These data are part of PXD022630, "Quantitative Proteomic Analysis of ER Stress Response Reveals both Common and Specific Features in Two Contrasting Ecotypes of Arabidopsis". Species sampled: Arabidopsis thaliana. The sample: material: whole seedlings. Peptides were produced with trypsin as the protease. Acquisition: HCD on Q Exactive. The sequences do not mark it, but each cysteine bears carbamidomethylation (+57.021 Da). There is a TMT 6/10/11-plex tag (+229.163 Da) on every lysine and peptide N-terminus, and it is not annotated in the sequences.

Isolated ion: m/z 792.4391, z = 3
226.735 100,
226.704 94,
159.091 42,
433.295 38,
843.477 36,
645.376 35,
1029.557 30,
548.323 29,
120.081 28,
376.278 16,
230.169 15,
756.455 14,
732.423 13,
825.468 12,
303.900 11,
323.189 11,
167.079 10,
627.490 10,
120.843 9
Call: ELGINSWPTFAVVSPN[Deamidated]GK
Posterior probability: 0.90
Also possible: none found
Formula: C104[13C]8H173N23[15N]2O31 | Calculated mass: 2374.2938 Da | Intensity explained: 58% | Cleavages seen: 8 of 17 | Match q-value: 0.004 | Measured neutral mass: 2374.295 Da | Order taken from the database: E1-N5, P8-V13
Peak annotations:
226.735 100 [unknown],
226.704 94 [unknown],
159.091 42 [imm(W)],
433.295 38 [y2],
843.477 36 [b6],
645.376 35 [y4],
1029.557 30 [b7],
548.323 29 [y3],
120.081 28 [imm(F)],
376.278 16 [y1],
230.169 15 [cleaved tag],
756.455 14 [b5],
732.423 13 [y5],
825.468 12 [b6-H2O],
303.900 11 [unknown],
323.189 11 [y4^2+],
167.079 10 [unknown],
627.490 10 [unknown],
120.843 9 [unknown]